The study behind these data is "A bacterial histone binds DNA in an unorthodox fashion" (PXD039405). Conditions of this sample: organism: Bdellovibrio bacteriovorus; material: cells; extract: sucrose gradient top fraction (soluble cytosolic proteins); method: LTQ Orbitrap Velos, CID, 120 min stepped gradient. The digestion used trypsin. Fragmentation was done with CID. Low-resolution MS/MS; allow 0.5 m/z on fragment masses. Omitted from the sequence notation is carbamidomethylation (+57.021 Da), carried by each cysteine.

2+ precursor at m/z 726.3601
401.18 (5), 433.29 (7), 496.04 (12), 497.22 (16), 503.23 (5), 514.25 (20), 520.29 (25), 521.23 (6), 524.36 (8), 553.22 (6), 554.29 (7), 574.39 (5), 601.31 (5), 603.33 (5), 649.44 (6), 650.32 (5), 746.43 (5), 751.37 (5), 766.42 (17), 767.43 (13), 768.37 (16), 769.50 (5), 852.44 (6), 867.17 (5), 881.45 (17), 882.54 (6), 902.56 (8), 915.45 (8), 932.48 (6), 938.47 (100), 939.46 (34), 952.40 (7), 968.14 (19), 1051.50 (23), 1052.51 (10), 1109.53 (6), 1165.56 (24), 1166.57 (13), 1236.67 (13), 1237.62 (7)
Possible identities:
1. NTANLGDVFSTNAK	almost certain, 99%
Modifications: none; Calculated monoisotopic mass: 1450.7052 Da; Share of listed intensity explained: 79%; Cleavages seen: 8 of 13
Assigned peaks: b4 401.18, y4 433.29, b5-NH3 497.22, y5-NH3 503.23, b5 514.25, y5 520.29, y5 M+1 521.23, b6-H2O 553.22, b6-NH3 554.29, y11-H2O++ 574.39, y6-H2O 649.44, y7 766.42, b8-NH3 768.37, b8-NH3 M+1 769.50, y8 881.45, y8 M+1 882.54, b9-NH3 915.45, b9 932.48, y9 938.47, y9 M+1 939.46, y10 1051.50, y10 M+1 1052.51, y11 1165.56, y11 M+1 1166.57, y12 1236.67, y12 M+1 1237.62